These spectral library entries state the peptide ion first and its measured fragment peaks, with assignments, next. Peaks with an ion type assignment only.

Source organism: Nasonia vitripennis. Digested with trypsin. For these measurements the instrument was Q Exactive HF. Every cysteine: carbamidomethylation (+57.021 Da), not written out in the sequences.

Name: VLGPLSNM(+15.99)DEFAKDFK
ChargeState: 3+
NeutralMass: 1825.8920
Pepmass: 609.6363
mz_values: [129.102, 130.086, 147.113, 185.165, 213.160, 294.181, 355.194, 409.209, 674.296, 755.400, 775.874, 779.368, 807.874, 1347.585]
intensity_values: [908, 287, 441, 1000, 287, 625, 70, 98, 361, 75, 213, 206, 676, 78]
annotation: ["y1-H2O", "y1-NH3", "y1", "a2", "b2", "y2", "internal-GPLS", "y3", "y11++", "y6", "y14-CH4SO++", "y13++", "y14++", "y11"]
Assignment confidence: 99%

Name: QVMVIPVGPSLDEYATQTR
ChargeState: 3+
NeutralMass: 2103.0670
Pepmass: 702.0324
mz_values: [169.133, 173.128, 175.119, 183.112, 185.091, 197.128, 200.139, 201.123, 207.112, 224.102, 228.134, 231.115, 235.107, 242.113, 254.149, 276.166, 342.146, 359.173, 404.229, 440.229, 441.213, 458.245, 505.270, 553.312, 571.335, 576.311, 640.811, 669.323, 739.371, 758.379, 767.374, 824.470, 850.404, 868.412, 983.441, 1096.534, 1183.556, 1280.606, 1337.639]
intensity_values: [214, 155, 268, 122, 104, 144, 266, 194, 183, 212, 306, 115, 143, 134, 136, 227, 160, 312, 136, 212, 293, 450, 475, 176, 394, 693, 166, 114, 671, 142, 239, 154, 142, 482, 1000, 221, 283, 144, 246]
annotation: ["internal-PV-CO", "internal-SL-CO", "y1", "internal-SL-H2O", "internal-PS", "internal-PV", "a2", "internal-SL", "internal-YA-CO", "internal-GPS-H2O", "b2", "internal-VM", "internal-YA", "internal-GPS", "internal-PVG", "y2", "b3-NH3", "b3", "y3", "b4-H2O", "b4-NH3", "b4", "y4", "b5-H2O", "b5", "y5", "y11++", "y12++", "y6", "y14-H2O++", "y14++", "b8", "y7-H2O", "y7", "y8", "y9", "y10", "y11", "y12"]
Assignment confidence: 99%

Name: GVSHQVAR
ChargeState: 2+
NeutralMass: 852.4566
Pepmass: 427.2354
mz_values: [72.082, 110.072, 129.102, 129.113, 157.097, 158.092, 175.120, 187.108, 197.104, 225.100, 246.156, 305.675, 340.680, 345.225, 349.190, 398.722, 418.229, 418.725, 473.283, 610.342, 697.369]
intensity_values: [127, 214, 1000, 35, 181, 28, 182, 26, 29, 131, 45, 302, 34, 90, 307, 27, 38, 35, 321, 75, 124]
annotation: ["V immonium", "H immonium", "a2", "R immonium", "b2", "y1-NH3", "y1", "internal-VS", "internal-SH-CO", "internal-SH", "y2", "y5++", "y6-NH3++", "y3", "y6++", "y7++", "precursor-H2O++", "precursor-NH3++", "y4", "y5", "y6"]
Assignment confidence: 99%

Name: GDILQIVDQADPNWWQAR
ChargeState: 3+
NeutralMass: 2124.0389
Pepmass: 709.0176
mz_values: [159.091, 175.118, 185.165, 199.180, 212.102, 213.160, 214.154, 215.102, 227.175, 242.149, 244.092, 246.156, 258.144, 286.139, 315.129, 341.217, 343.161, 355.233, 371.231, 374.213, 398.178, 399.224, 414.197, 430.155, 456.241, 470.723, 479.237, 509.271, 510.257, 527.282, 560.293, 612.371, 640.368, 739.434, 746.371, 860.415, 911.457, 940.441, 957.467, 1055.475, 1072.495, 1143.531, 1386.617]
intensity_values: [170, 163, 73, 67, 132, 50, 80, 37, 62, 216, 145, 107, 79, 369, 91, 43, 69, 85, 58, 220, 53, 157, 76, 104, 39, 86, 283, 42, 54, 157, 421, 38, 119, 63, 326, 201, 71, 138, 1000, 38, 188, 123, 62]
annotation: ["W immonium", "y1", "internal-IV-CO", "internal-IL-CO", "internal-PN", "internal-IV", "internal-LQ-CO", "internal-VD", "internal-IL", "internal-LQ", "internal-DQ", "y2", "a3", "b3", "internal-DQA", "internal-QIV", "internal-VDQ", "internal-ILQ", "a4", "y3", "internal-PNW", "b4", "internal-VDQA", "internal-DQAD", "internal-QIVD", "y7-NH3++", "y7++", "b5-H2O", "b5-NH3", "b5", "y4", "a6", "b6", "b7", "y5", "y6", "y15-H2O++", "y7-NH3", "y7", "y8-NH3", "y8", "y9", "y11"]
Assignment confidence: 99%

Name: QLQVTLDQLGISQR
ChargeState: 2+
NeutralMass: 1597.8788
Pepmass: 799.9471
mz_values: [173.128, 175.119, 183.112, 187.143, 197.128, 200.139, 201.123, 214.154, 215.138, 216.097, 224.139, 225.121, 228.133, 242.149, 244.091, 303.176, 311.170, 329.180, 341.218, 352.197, 353.181, 357.176, 370.207, 373.179, 390.208, 442.265, 451.265, 452.251, 469.276, 503.292, 552.309, 553.298, 557.296, 560.314, 666.384, 670.371, 673.399, 780.421, 781.412, 784.435, 790.939, 899.453, 908.473, 916.482, 1029.567, 1112.604, 1113.588, 1130.613, 1211.661, 1229.681, 1339.731, 1340.715, 1357.743]
intensity_values: [12, 117, 48, 36, 213, 63, 60, 295, 66, 31, 187, 98, 55, 240, 13, 60, 58, 36, 14, 185, 594, 11, 333, 16, 311, 12, 111, 111, 44, 82, 38, 115, 22, 330, 14, 71, 172, 58, 34, 51, 388, 30, 13, 504, 381, 26, 45, 1000, 14, 494, 30, 101, 331]
annotation: ["internal-VT-CO", "y1", "internal-VT-H2O", "internal-TL-CO", "internal-TL-H2O", "internal-QV-CO", "internal-VT", "a2", "internal-TL", "internal-SQ", "b2-H2O", "b2-NH3", "internal-QV", "b2", "internal-DQ", "y2", "internal-QVT-H2O", "internal-QVT", "internal-LQV", "b3-H2O", "b3-NH3", "internal-LDQ", "b3", "y3-NH3", "y3", "internal-LQVT", "b4-H2O", "b4-NH3", "b4", "y4", "b5-H2O", "b5-NH3", "y10-NH3++", "y5", "b6-NH3", "y12-H2O++", "y6", "b7-H2O", "b7-NH3", "y7-NH3", "precursor-H2O++", "y8-NH3", "b8-H2O", "y8", "y9", "y10-H2O", "y10-NH3", "y10", "y11-H2O", "y11", "y12-H2O", "y12-NH3", "y12"]
Assignment confidence: 99%